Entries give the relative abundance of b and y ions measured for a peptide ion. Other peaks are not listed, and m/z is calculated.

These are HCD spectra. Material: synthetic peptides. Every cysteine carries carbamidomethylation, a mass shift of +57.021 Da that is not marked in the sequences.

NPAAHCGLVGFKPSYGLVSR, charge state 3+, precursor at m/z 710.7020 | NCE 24
[878.473, 100] y8,[888.964, 50] y16^2,[924.483, 43] y17^2,[1124.531, 29] b11
[212.103, 24] b2,[820.435, 22] y15^2,[960.001, 19] y18^2,[354.177, 18] b4
[920.441, 18] b9,[439.740, 17] y8^2,[283.140, 14] b3,[740.420, 13] y14^2
[626.816, 13] b12^2,[605.833, 12] y11^2,[503.788, 9] y9^2,[821.372, 7] b8
[491.236, 7] b5,[489.235, 6] b10^2,[977.462, 6] b10,[781.420, 5] y7
[562.769, 5] b11^2,[531.325, 5] y5,[1006.568, 4] y9,[175.119, 4] y1
[694.388, 4] y6,[675.343, 3] b13^2,[655.367, 3] y12^2,[1210.658, 3] y11
[651.267, 3] b6,[1252.625, 2] b12,[411.190, 2] b8^2

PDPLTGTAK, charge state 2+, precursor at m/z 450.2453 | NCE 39
[477.267, 100] y5,[687.404, 88] y7,[213.087, 82] b2,[590.351, 45] y6
[376.219, 42] y4,[147.113, 32] y1,[218.150, 28] y2,[344.205, 25] y7^2
[319.198, 18] y3,[802.430, 12] y8,[310.140, 4] b3,[423.224, 3] b4

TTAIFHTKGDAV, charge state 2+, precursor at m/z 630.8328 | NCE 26
[874.442, 100] y8,[727.373, 60] y7,[529.785, 56] y10^2,[274.140, 46] b3
[1058.563, 35] y10,[572.293, 34] b11^2,[590.314, 29] y6,[203.103, 26] b2
[987.526, 25] y9,[387.224, 22] b4,[580.309, 20] y11^2,[536.775, 20] b10^2
[494.267, 19] y9^2,[489.267, 13] y5,[437.725, 12] y8^2,[671.351, 11] b6
[1072.542, 9] b10,[189.123, 7] y2,[900.494, 7] b8,[534.292, 7] b5
[364.190, 6] y7^2,[772.399, 4] b7,[118.086, 3] y1,[957.515, 3] b9
[1143.579, 3] b11,[361.172, 2] y4,[479.261, 2] b9^2

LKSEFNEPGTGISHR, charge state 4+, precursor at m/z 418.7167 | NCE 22
[412.722, 100] y8^2,[275.484, 26] y8^3,[364.196, 12] y7^2,[719.372, 10] b6
[399.210, 10] y3,[424.711, 8] b7^2,[569.315, 7] y5,[727.385, 6] y7
[670.363, 4] y6,[848.415, 4] b7,[360.190, 4] b6^2,[605.329, 4] b5
[242.186, 3] b2,[520.258, 3] y14^3,[335.685, 3] y6^2,[477.244, 3] y9^2
[534.265, 3] y10^2,[285.161, 2] y5^2,[458.261, 2] b4,[175.119, 2] y1
[607.799, 2] y11^2,[824.437, 2] y8,[512.294, 1] y4,[312.178, 1] y2
[200.109, 1] y3^2,[303.168, 1] b5^2,[256.651, 1] y4^2,[329.218, 1] b3

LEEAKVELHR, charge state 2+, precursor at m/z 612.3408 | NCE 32
[653.373, 100] y5,[243.134, 75] b2,[554.305, 57] y4,[781.468, 53] y6
[981.548, 52] y8,[491.277, 47] y8^2,[555.799, 46] y9^2,[852.505, 46] y7
[175.119, 44] y1,[372.177, 35] b3,[426.756, 28] y7^2,[425.262, 26] y3
[312.178, 16] y2,[443.214, 15] b4,[391.238, 14] y6^2,[670.377, 13] b6
[1110.590, 8] y9,[1049.563, 8] b9,[799.420, 5] b7,[912.504, 4] b8
[525.285, 1] b9^2

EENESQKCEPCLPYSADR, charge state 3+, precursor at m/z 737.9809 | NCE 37
[708.331, 100] y6,[1078.499, 25] y9,[175.119, 24] y1,[611.278, 17] y5
[448.215, 15] y4,[821.415, 12] y7,[354.669, 10] y6^2,[981.446, 10] y8
[259.092, 7] b2,[1367.572, 5] y11,[1134.437, 5] b9,[1207.541, 4] y10
[748.337, 3] y12^2,[373.135, 2] b3,[361.183, 2] y3,[1005.394, 1] b8
[290.146, 1] y2,[502.178, 1] b4

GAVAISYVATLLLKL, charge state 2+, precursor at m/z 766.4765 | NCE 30
[299.171, 100] b4,[228.134, 78] b3,[1120.698, 64] y10,[260.197, 40] y2
[1233.782, 27] y11,[1033.666, 20] y9,[771.534, 19] y7,[412.255, 17] b5
[870.602, 17] y8,[1304.819, 14] y12,[373.281, 12] y3,[700.497, 10] y6
[486.365, 10] y4,[132.102, 8] y1,[599.449, 6] y5,[499.287, 4] b6
[129.066, 4] b2

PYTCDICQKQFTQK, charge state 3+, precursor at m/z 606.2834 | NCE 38
[147.113, 100] y1,[637.229, 62] b5,[261.123, 50] b2,[376.219, 38] y3
[1067.530, 37] y8,[651.346, 30] y5,[779.441, 30] y6,[523.287, 28] y4
[275.171, 21] y2,[362.171, 16] b3,[728.340, 16] y11^2,[534.269, 14] y8^2
[750.313, 13] b6,[778.863, 11] y12^2,[590.811, 10] y9^2,[1180.614, 9] y9
[648.324, 8] y10^2,[860.395, 6] y13^2

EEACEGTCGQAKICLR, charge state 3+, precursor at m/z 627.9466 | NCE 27
[632.318, 100] y11^2,[696.840, 79] y12^2,[812.374, 51] y14^2,[776.855, 44] y13^2
[553.284, 14] y9^2,[603.808, 13] y10^2,[259.092, 12] b2,[473.269, 7] y8^2
[561.318, 6] y4,[448.234, 6] y3,[760.450, 4] y6,[689.413, 3] y5
[945.530, 3] y8,[330.130, 3] b3,[175.119, 3] y1,[1105.561, 1] y9
[876.895, 1] y15^2,[490.160, 1] b4,[888.508, 1] y7,[380.729, 1] y6^2
[288.203, 1] y2,[1263.630, 1] y11,[619.203, 1] b5,[444.758, 1] y7^2
[1392.672, 1] y12,[1206.608, 1] y10,[345.210, 1] y5^2